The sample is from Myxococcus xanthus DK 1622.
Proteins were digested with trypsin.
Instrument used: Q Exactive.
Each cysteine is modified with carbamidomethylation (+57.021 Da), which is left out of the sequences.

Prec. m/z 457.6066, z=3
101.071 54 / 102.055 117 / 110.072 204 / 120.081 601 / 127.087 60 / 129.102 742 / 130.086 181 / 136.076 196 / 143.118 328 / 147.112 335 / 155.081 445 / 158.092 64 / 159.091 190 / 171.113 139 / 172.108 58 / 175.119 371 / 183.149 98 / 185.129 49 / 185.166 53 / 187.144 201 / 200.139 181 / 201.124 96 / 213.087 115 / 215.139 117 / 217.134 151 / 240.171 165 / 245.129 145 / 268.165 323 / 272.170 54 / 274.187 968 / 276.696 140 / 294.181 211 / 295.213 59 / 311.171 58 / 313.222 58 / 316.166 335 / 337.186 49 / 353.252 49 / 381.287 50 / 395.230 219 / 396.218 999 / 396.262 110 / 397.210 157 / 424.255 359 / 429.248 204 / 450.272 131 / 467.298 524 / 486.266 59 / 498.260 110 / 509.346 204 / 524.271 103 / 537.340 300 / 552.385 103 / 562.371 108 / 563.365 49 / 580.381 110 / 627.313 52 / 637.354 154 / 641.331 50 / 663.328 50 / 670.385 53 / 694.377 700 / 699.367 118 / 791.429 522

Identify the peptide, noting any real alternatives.
AKLPGIPGIETFK
Conf.: very strong, 99%
Lower-ranked matches: nothing close

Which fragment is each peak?
147.112 → y1
294.181 → y2
395.230 → y3
524.271 → y4
637.354 → y5
694.377 → y6
791.429 → y7
396.218 → y7++
200.139 → b2
313.222 → b3
467.298 → b5
580.381 → b6
129.102 → y1-H2O
130.086 → y1-NH3
295.213 → b3-H2O
450.272 → b5-NH3
562.371 → b6-H2O
552.385 → a6
268.165 → int LPG
396.262 → int KLPG
397.210 → int PGIE
102.055 → E immonium
120.081 → F immonium